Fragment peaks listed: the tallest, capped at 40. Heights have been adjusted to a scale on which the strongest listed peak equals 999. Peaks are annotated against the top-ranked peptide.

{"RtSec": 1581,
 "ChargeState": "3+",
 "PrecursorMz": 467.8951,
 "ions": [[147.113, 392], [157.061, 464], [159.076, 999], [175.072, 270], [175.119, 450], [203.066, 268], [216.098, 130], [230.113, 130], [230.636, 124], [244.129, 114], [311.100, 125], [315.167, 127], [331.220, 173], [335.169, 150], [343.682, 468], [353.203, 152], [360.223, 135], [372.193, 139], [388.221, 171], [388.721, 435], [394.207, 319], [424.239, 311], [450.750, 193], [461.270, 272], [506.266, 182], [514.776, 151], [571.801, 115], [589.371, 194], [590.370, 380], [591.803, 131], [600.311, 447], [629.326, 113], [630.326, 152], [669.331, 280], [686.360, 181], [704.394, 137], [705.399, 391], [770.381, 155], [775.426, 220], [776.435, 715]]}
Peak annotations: 175.119: y1, 331.220: y2, 230.636: y3++, 686.360: y5, 343.682: y5++, 394.207: y6++, 450.750: y7++, 514.776: y8++, 571.801: y9++, 600.311: y10++, 203.066: b2, 669.331: y5-NH3, 335.169: y5-NH3++, 770.381: y6-NH3, 506.266: y8-NH3++, 591.803: y10-NH3++, 175.072: a2
Best candidate: SDGNQLTPEERR
Match confidence: near certain, 99%
Other contenders: n/a
Modifications: none
Molecular formula: C55H92N20O23
Monoisotopic mass: 1400.6644 Da
Error: -0.7 ppm
Explained intensity: 39%
Bond coverage: 9 of 11
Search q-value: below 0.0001
Stretches of unproven order: S1-D2, P8-E9

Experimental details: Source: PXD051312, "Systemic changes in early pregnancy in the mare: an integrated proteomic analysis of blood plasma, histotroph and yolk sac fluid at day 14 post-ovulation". Sample from Equus caballus. Digest: trypsin. Fragmentation | HCD.